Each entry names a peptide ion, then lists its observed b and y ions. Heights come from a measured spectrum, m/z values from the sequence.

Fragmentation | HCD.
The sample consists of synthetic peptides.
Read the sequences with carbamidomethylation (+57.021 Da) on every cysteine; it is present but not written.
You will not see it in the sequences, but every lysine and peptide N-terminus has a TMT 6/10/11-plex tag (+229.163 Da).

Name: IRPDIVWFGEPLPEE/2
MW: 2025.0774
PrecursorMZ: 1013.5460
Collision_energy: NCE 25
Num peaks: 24
277.103 2 y(2)
343.254 2 b(1)
374.156 100 y(3)
487.240 2 y(4)
499.355 3 b(2)
584.293 31 y(5)
628.871 2 b(8)²⁺
657.382 2 b(9)²⁺
711.435 7 b(4)
713.335 2 y(6)
721.903 20 b(10)²⁺
770.430 15 b(11)²⁺
824.519 3 b(5)
826.972 63 b(12)²⁺
875.498 1 b(13)²⁺
917.425 3 y(8)
923.588 6 b(6)
940.019 19 b(14)²⁺
1103.504 3 y(9)
1109.667 6 b(7)
1256.735 5 b(8)
1313.757 1 b(9)
1442.799 12 b(10)
1652.936 7 b(12)

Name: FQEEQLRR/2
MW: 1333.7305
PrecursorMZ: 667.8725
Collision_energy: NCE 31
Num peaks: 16
175.119 100 y(1)
331.220 1 y(2)
377.239 6 b(1)
444.304 1 y(3)
479.757 1 y(7)²⁺
505.297 5 b(2)
572.363 7 y(4)
580.817 17 b(7)²⁺
634.340 12 b(3)
701.405 7 y(5)
763.382 14 b(4)
830.448 2 y(6)
891.441 8 b(5)
958.506 5 y(7)
1004.525 8 b(6)
1160.626 73 b(7)

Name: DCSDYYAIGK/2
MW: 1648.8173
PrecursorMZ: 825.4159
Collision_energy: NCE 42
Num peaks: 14
345.197 30 b(1)
376.276 13 y(1)
433.297 32 y(2)
505.228 10 b(2)
546.381 14 y(3)
592.260 6 b(3)
617.418 12 y(4)
707.287 100 b(4)
780.482 7 y(5)
870.350 33 b(5)
943.545 3 y(6)
1033.413 25 b(6)
1104.451 13 b(7)
1217.535 1 b(8)

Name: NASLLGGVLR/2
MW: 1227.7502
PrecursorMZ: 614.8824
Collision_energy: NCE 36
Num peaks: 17
175.119 80 y(1)
288.203 6 y(2)
344.213 37 b(1)
407.761 2 y(8)²⁺
415.250 24 b(2)
444.293 5 y(4)
501.314 16 y(5)
502.282 31 b(3)
614.398 20 y(6)
727.482 12 y(7)
728.450 35 b(5)
785.472 21 b(6)
814.515 36 y(8)
842.493 100 b(7)
885.552 40 y(9)
941.562 51 b(8)
1054.646 24 b(9)

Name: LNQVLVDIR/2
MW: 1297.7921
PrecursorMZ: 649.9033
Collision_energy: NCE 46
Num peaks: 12
175.119 53 y(1)
288.203 100 y(2)
343.254 15 b(1)
403.230 2 y(3)
457.297 17 b(2)
585.356 36 b(3)
615.382 1 y(5)
684.424 16 b(4)
714.451 1 y(6)
797.508 6 b(5)
956.552 2 y(8)
1011.604 2 b(7)

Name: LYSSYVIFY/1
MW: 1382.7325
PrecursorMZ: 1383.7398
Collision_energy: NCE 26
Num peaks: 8
343.254 5 b(1)
506.318 8 b(2)
593.350 8 b(3)
680.382 11 b(4)
843.445 42 b(5)
942.513 93 b(6)
1055.597 100 b(7)
1202.666 48 b(8)

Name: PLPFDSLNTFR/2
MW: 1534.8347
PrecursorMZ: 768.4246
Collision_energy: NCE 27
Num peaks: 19
175.119 23 y(1)
322.187 4 y(2)
327.223 3 b(1)
423.235 3 y(3)
440.307 99 b(2)
537.278 2 y(4)
537.360 1 b(3)
548.775 2 y(9)²⁺
650.362 1 y(5)
684.428 4 b(4)
737.394 100 y(6)
799.455 86 b(5)
852.421 2 y(7)
886.487 3 b(6)
999.571 5 b(7)
1096.542 44 y(9)
1113.614 4 b(8)
1214.662 2 b(9)
1361.730 4 b(10)

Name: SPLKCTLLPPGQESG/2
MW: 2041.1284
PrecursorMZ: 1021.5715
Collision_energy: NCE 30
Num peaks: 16
317.202 3 b(1)
574.247 6 y(6)
629.883 12 b(7)²⁺
671.299 100 y(7)
686.425 39 b(8)²⁺
734.952 5 b(9)²⁺
784.384 4 y(8)
811.989 2 b(11)²⁺
876.018 5 b(12)²⁺
884.597 2 b(4)
940.539 6 b(13)²⁺
984.055 3 b(14)²⁺
1044.628 1 b(5)
1145.675 3 b(6)
1258.759 20 b(7)
1371.843 60 b(8)

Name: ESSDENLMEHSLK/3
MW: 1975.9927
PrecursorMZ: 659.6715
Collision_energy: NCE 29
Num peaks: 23
357.229 71 y(4)²⁺
359.213 5 b(1)
376.276 59 y(1)
421.750 16 y(5)²⁺
487.271 17 y(6)²⁺
489.360 45 y(2)
533.277 2 b(3)
543.813 8 y(7)²⁺
576.392 100 y(3)
600.834 9 y(8)²⁺
648.304 24 b(4)
665.355 12 y(9)²⁺
701.311 35 b(10)²⁺
713.451 41 y(4)
744.827 25 b(11)²⁺
777.346 14 b(5)
801.369 2 b(12)²⁺
842.493 20 y(5)
891.389 41 b(6)
973.534 7 y(6)
1004.473 20 b(7)
1135.514 9 b(8)
1264.557 18 b(9)

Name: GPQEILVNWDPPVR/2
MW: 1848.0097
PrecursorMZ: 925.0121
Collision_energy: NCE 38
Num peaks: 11
175.119 7 y(1)
287.192 4 b(1)
371.240 2 y(3)
468.293 100 y(4)
512.303 3 b(3)
641.346 13 b(4)
754.430 10 b(5)
867.514 10 b(6)
966.582 5 b(7)
1080.625 2 b(8)
1381.731 6 b(10)

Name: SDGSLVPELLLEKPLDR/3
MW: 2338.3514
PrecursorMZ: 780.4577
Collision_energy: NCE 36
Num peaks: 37
175.119 59 y(1)
290.146 3 y(2)
317.202 7 b(1)
429.274 31 y(5)²⁺
432.229 29 b(2)
489.251 4 b(3)
493.795 4 y(6)²⁺
500.283 29 y(4)
550.337 11 y(7)²⁺
576.283 30 b(4)
606.879 10 y(8)²⁺
663.421 22 y(9)²⁺
689.367 77 b(5)
727.943 1 y(10)²⁺
776.469 55 y(11)²⁺
788.435 100 b(6)
826.003 7 y(12)²⁺
857.541 15 y(5)
882.545 2 y(13)²⁺
920.545 19 b(13)²⁺
926.061 1 y(14)²⁺
954.572 12 y(15)²⁺
986.583 20 y(6)
1012.085 3 y(16)²⁺
1014.531 24 b(8)
1025.614 2 b(15)²⁺
1083.127 29 b(16)²⁺
1099.667 23 y(7)
1127.615 10 b(9)
1212.751 14 y(8)
1240.699 5 b(10)
1325.835 6 y(9)
1353.783 2 b(11)
1454.878 4 y(10)
1482.825 4 b(12)
1551.931 33 y(11)
1650.999 2 y(12)

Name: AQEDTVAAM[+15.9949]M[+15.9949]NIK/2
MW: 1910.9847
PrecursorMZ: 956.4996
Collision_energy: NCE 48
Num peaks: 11
301.207 69 b(1)
376.276 55 y(1)
429.266 46 b(2)
489.360 15 y(2)
558.308 25 b(3)
603.403 11 y(3)
673.335 100 b(4)
774.383 47 b(5)
873.452 23 b(6)
944.489 20 b(7)
1015.526 6 b(8)